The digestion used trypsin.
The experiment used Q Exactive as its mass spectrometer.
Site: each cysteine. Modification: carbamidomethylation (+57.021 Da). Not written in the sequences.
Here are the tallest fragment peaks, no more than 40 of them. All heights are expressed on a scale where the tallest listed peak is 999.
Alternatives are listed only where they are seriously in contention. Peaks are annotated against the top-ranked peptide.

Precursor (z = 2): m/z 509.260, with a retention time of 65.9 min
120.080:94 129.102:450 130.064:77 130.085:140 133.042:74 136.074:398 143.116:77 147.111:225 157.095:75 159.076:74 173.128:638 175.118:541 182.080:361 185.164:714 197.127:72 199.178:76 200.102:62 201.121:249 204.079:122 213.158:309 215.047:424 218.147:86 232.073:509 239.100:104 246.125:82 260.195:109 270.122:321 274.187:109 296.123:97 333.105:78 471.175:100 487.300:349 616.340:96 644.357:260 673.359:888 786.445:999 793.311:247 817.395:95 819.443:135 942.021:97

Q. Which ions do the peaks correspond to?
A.
175.118,y1 +R
487.300,y4 +QLA
616.340,y5 +E
673.359,y6 +G
786.445,y7 +L
232.073,b2 +AC
204.079,a2
133.042,imm(C(cam))

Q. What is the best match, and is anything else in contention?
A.
1) ACLGEQLAR 99%

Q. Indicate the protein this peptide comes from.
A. Cytochrome P450 2J2 (CYP2J2, P51589, Homo sapiens), residues 447 to 455 (shared; other genes: 3).